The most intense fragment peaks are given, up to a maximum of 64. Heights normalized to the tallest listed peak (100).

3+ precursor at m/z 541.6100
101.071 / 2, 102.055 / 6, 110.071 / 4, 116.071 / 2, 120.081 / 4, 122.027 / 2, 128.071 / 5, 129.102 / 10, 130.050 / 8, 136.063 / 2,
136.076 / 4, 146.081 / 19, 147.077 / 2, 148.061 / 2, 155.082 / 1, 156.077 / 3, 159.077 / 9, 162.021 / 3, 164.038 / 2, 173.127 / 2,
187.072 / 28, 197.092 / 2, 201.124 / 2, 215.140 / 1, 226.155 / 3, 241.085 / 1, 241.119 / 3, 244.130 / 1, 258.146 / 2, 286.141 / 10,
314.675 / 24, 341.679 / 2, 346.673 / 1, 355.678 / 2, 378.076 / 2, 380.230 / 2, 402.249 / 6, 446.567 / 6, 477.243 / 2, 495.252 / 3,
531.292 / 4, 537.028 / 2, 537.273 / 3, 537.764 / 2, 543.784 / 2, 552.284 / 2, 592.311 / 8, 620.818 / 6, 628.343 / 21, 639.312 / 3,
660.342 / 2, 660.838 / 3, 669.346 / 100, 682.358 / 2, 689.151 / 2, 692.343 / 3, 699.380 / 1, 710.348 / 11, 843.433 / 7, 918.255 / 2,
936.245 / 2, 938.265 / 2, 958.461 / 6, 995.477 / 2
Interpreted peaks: 147.077 = y2 +GA | 402.249 = y4 +VR | 531.292 = y5 +E | 628.343 = y6 +P | 314.675 = y6++ | 699.380 = y7 +A | 843.433 = y9 +GS | 958.461 = y10 +D | 543.784 = y11++ +K | 592.311 = y12++ +P | 620.818 = y13++ +G | 669.346 = y14++ +P | 446.567 = y14+++ | 187.072 = b2 +DA | 286.141 = b3 +V | 537.273 = b6 +PGP | 995.477 = b11 | 682.358 = y7-NH3 | 341.679 = y7-NH3++ | 660.342 = y14-H2O++ | 537.764 = b12-H2O++ | 159.077 = a2 | 258.146 = a3 | 155.082 = internal-PG | 226.155 = internal-PK | 244.130 = internal-KD | 380.230 = internal-PGPK | 102.055 = E immonium | 660.838 = y14-H2O++ isotope
Peptide candidates:
1. DAVPGPKDGSAPEVRGA - 99%
Modifications: none
Calculated monoisotopic mass: 1621.8060 Da
Mass error: +1.3 ppm
Share of listed intensity explained: 70%
From protein: Neurosecretory protein VGF (VGF, O15240)
Residues: 46-62
Organism: Homo sapiens
Neutral mass: 1621.808 Da

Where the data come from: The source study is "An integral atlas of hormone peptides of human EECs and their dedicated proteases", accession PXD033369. The sample is from Homo sapiens. Lysates: urea lysis, methanol/chloroform peptide extraction; supernatants acidified. Reduction/alkylation, Oasis HLB SPE. Nano-LC C18 (Poroshell 50 cm), 95 min gradient, Orbitrap Exploris 480 DDA, stepped HCD. Experimental condition: genotype: CPE knockout. Sample preparation did not include digestion with a protease. Acquired on Orbitrap Exploris 480.